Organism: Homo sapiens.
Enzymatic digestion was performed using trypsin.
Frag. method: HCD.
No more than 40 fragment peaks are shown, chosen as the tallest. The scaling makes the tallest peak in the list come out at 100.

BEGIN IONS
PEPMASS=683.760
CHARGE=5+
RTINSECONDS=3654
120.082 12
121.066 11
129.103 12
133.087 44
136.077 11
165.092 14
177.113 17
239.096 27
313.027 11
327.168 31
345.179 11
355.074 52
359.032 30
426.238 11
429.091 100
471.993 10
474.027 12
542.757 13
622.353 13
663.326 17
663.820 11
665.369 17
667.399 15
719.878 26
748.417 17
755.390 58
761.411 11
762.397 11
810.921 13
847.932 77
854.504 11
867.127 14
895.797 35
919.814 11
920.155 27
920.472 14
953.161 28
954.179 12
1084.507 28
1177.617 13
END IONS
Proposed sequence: TGSVVLTASTDLRGYVVGQALQLHADVENQSGK selected as M+1
Probability correct: 90%
Modifications: none; Elemental formula: C146H241N43O51; Share of listed intensity explained: 40%; From protein: Arrestin domain-containing protein 1 (ARRDC1, Q8N5I2); Location: 163-195; Measured neutral mass: 3413.764 Da (M+1 peak)
Assigned peaks:
y1-H2O+ 129.103
Imm-Y 136.077
b4-H2O+ 327.168
b4+ 345.179
b5-H2O+ 426.238
y10++ 542.757
y12++ 663.326
y13++ 719.878
y14++ 755.390
b15++ 761.411
y16++ 847.932
y25+++ 895.797
y27+++ 953.161
y10+ 1084.507